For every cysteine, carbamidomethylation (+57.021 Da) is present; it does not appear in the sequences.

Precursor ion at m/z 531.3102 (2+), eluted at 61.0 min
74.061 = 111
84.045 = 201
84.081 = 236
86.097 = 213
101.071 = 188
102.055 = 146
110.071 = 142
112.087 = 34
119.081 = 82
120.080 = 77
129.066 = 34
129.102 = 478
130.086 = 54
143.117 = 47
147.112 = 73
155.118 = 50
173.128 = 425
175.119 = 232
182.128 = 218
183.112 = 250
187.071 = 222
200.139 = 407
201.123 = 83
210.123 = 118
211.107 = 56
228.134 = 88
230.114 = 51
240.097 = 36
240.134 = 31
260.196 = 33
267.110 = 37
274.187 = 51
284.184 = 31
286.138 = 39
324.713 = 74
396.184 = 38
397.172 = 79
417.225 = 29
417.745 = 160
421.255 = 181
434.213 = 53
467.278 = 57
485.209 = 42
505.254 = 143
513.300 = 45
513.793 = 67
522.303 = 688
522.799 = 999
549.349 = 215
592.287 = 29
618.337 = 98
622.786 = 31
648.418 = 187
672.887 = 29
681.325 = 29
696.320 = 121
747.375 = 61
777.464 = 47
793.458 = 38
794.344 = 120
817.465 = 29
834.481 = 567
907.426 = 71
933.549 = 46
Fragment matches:
y1 +R: 175.119
y2 +V: 274.187
y3 +F: 421.255
y4 +K: 549.349
y5 +V: 648.418
y5 2+: 324.713
y6 +E: 777.464
y7 +G: 834.481
y7 2+: 417.745
y8 +V: 933.549
y8 2+: 467.278
b2 +QV: 228.134
b2-H2O: 210.123
b2-NH3: 211.107
b4-H2O: 396.184
b4-NH3: 397.172
a1: 101.071
a2: 200.139
precursor-H2O 2+: 522.303
precursor-NH3 2+: 522.799
int GE: 187.071
int VGE: 286.138
Imm-E-H2O: 84.045
Imm-K-NH3: 84.081
Imm-E: 102.055
Imm-R-NH3: 112.087
Imm-F: 120.080
Ranked matches:
1. QVGEVKFVR	99%
Elemental formula: C48H80N14O13; Theoretical neutral mass: 1060.6029 Da; Mass error: +2.7 ppm; Share of listed intensity explained: 61%; Cleavages seen: 8 of 8; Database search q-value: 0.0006; Residues whose order the peaks leave open: none

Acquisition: Species listed for the study: Homo sapiens and Mus musculus. Digest: trypsin. Acquired on Q Exactive.